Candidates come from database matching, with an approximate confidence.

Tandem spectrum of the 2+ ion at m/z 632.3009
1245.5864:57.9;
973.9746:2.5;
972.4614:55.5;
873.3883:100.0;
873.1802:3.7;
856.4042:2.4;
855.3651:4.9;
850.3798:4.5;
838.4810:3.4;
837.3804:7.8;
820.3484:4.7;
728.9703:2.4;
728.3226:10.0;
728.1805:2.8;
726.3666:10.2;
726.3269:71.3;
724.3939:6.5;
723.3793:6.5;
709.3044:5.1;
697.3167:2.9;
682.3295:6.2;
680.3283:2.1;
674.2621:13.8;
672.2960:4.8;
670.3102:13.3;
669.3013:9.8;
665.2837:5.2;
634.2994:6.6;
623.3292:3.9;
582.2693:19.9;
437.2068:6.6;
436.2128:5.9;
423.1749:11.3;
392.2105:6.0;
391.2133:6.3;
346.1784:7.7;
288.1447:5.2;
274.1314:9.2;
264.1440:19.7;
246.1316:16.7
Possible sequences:
- QYVFGSFMER, probability 99%
Mods: none | Elemental formula: C58H82N14O16S | Calculated monoisotopic mass: 1262.5754 Da | Precursor error: +9.4 ppm | Cleavages seen: 5 of 9 | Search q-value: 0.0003 | Measured neutral mass: 1262.587 Da | Order not fixed by the main ion series: Q1-Y2, F7-R10
Ions assigned:
m/z 873.3883: y7
m/z 726.3269: y6
m/z 972.4614: y8
m/z 582.2693: y4
m/z 669.3013: y5
m/z 437.2068: y7^2
m/z 682.3295: b6
m/z 665.2837: b6-17
m/z 709.3044: y6-17
m/z 855.3651: y7-18

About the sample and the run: Proteins were subjected to digestion with trypsin.